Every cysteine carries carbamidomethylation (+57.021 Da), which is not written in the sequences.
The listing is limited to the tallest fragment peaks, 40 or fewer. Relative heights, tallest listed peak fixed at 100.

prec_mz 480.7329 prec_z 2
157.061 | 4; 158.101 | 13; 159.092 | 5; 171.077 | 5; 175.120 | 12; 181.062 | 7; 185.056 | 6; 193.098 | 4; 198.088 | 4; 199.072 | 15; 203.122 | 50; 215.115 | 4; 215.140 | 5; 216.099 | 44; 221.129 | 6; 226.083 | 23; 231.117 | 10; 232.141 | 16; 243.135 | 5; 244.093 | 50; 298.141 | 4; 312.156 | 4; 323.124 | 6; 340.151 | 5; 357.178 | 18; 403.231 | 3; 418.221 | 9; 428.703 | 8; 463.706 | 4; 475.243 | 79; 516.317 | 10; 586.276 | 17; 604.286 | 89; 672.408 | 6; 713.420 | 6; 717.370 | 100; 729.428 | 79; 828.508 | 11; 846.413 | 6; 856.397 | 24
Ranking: {"NELEGWGR": "high"}
Mods: none | Formula: C41H61N13O14 | Monoisotopic mass: 959.4461 Da | Precursor error: +5.4 ppm | Explained intensity: 63% | Protein match: Voltage-dependent L-type calcium channel subunit beta-1 (CACNB1, Q02641) | Location: 586-593 | Species: Homo sapiens | Neutral mass: 959.451 Da | Residues whose order the peaks leave open: none
Matched peaks: 159.092: imm. W | 175.120: y1 | 215.115: y2-NH3 | 215.140: internal EL-CO | 216.099: a2 | 226.083: b2-H2O | 232.141: y2 | 243.135: internal EL | 244.093: b2 | 340.151: b3-NH3 | 357.178: b3 | 418.221: y3 | 475.243: y4 | 586.276: y5-H2O | 604.286: y5 | 717.370: y6 | 846.413: y7

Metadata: Source species: Homo sapiens. The proteins were cleaved with trypsin. The fragments were produced by HCD.